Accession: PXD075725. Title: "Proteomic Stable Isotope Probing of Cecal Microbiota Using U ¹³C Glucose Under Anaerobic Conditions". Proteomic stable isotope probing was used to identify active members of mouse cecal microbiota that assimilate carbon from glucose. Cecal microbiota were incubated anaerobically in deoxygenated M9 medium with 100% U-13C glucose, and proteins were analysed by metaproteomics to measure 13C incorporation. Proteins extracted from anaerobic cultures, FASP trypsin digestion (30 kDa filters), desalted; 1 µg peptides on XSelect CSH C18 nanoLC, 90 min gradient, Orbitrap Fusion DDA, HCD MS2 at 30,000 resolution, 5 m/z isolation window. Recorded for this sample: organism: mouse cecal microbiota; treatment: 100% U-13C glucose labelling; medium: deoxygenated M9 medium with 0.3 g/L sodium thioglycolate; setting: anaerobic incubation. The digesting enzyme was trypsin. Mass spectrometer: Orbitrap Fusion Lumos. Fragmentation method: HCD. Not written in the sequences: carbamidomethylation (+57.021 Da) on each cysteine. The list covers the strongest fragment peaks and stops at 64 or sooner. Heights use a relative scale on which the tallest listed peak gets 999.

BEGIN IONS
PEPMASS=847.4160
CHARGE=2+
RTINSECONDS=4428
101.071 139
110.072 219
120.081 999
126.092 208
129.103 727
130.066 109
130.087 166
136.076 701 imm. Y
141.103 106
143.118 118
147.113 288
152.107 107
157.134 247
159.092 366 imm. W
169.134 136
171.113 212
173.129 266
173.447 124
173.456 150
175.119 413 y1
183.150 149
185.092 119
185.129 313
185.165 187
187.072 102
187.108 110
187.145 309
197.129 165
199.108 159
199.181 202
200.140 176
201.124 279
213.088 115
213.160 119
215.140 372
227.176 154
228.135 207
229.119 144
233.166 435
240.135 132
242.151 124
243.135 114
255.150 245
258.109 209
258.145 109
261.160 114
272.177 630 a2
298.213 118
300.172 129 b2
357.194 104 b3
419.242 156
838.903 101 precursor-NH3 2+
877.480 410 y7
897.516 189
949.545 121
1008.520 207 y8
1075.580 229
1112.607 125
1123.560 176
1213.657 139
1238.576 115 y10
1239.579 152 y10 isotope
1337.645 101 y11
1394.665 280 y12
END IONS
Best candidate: WIGVDDMPESIYLR (confident)
PTMs: none
Intensity explained: 26%
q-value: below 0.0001